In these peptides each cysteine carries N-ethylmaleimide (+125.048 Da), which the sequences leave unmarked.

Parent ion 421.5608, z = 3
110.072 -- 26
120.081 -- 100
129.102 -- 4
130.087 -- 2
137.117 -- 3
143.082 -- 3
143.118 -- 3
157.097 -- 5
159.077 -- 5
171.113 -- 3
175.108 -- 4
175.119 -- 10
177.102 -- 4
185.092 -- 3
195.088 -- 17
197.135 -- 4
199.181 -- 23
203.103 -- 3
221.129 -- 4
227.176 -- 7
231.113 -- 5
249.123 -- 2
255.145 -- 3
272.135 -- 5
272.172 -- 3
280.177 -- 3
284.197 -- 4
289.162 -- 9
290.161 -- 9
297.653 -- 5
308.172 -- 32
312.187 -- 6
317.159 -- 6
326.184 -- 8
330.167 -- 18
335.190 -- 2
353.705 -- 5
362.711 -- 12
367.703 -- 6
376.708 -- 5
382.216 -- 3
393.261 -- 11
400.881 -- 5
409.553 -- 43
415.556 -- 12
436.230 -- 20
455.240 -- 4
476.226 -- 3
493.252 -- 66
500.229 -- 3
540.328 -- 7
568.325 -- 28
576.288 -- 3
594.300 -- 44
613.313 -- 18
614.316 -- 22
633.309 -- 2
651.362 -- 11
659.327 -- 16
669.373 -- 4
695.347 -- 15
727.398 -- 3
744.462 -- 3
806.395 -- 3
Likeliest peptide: HGLIFTTGFNR (99%)
Formula: C58H87N17O15; Precursor error: +3.0 ppm; Share of listed intensity explained: 70%; Bonds covered: 8 of 10; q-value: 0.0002; Organism: Drosophila melanogaster; Neutral mass: 1261.661 Da
Annotation: 110.072 is imm(H); 120.081 is imm(F); 143.118 is int. GL-CO; 159.077 is int. TG; 171.113 is int. GL; 175.108 is int. TT-CO; 175.119 is y1+; 185.092 is int. TT-H2O; 195.088 is b2+; 199.181 is int. LI-CO; 203.103 is int. TT; 221.129 is int. FT-CO; 227.176 is int. LI; 231.113 is int. FT-H2O; 249.123 is int. FT; 272.135 is y2-NH3+; 280.177 is a3+; 284.197 is int. GLI; 289.162 is y2+; 290.161 is b3-H2O+; 297.653 is y5++; 308.172 is b3+; 326.184 is b6-H2O++; 335.190 is b6++; 376.708 is b7-H2O++; 415.556 is prec-H2O+++; 436.230 is y3+; 476.226 is y4-NH3+; 493.252 is y4+; 540.328 is a5+; 568.325 is b5+; 576.288 is y5-H2O+; 594.300 is y5+; 651.362 is b6-H2O+; 669.373 is b6+; 695.347 is y6+

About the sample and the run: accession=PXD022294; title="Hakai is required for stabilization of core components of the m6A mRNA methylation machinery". The sample originates from Drosophila melanogaster. Sample conditions: strain: S2R+; material: cells; silac mix: Hakai knockdown (heavy) vs lacZ control knockdown (light), forward. The protease here was trypsin. MS/MS on Q Exactive Plus, fragmentation by HCD.